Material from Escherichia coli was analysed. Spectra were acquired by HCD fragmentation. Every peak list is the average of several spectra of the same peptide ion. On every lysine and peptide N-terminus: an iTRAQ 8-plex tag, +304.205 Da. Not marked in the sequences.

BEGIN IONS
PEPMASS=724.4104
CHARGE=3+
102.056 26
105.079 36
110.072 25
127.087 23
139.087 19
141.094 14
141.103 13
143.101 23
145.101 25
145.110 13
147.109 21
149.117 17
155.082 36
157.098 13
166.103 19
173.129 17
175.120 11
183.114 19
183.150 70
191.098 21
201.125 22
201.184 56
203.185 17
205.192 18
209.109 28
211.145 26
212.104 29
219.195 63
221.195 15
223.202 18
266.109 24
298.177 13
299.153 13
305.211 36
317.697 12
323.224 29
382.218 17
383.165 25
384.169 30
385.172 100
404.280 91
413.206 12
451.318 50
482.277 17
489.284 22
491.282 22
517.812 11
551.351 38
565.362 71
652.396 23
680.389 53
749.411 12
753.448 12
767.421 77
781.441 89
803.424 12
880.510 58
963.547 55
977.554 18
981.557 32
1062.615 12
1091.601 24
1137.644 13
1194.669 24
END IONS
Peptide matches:
1. VFTEVTVGGPLSN[Deamidated]NK, 95%
Formula: C83[13C]14H159N23[15N]2O30
Cleavages seen: 13 of 14
Source protein: Pyruvate kinase II (pykA, P21599)
Residues: 146-160
Protein's organism: Escherichia coli
Order not shown by the fragments: P10-L11
Matched peaks:
m/z 404.280: b_1+
m/z 781.441: b_4+
m/z 767.421: y_4+
m/z 565.362: y_2+
m/z 183.150: int(PL-CO)
m/z 880.510: b_5+
m/z 963.547: b_6-H2O+
m/z 680.389: y_3+
m/z 451.318: y_1+
m/z 551.351: b_2+
m/z 305.211: tag ion
m/z 155.082: int(GP)
m/z 981.557: b_6+
m/z 212.104: int(GGP)
m/z 102.056: immonium E
m/z 211.145: int(PL)
m/z 1194.669: b_9+
m/z 1091.601: y_8+
m/z 652.396: b_3+
m/z 127.087: int(GP-CO)
m/z 201.125: int(VT)
m/z 489.284: y_6++
m/z 183.114: int(VT-H2O)
m/z 977.554: y_6+
m/z 173.129: int(VT-CO)
m/z 157.098: int(VG)
m/z 1137.644: b_8+
m/z 298.177: int(PLS)
m/z 413.206: int(PLSN[Deamidated])
m/z 1062.615: b_7-H2O+
m/z 749.411: y_4-H2O+
m/z 753.448: a_4+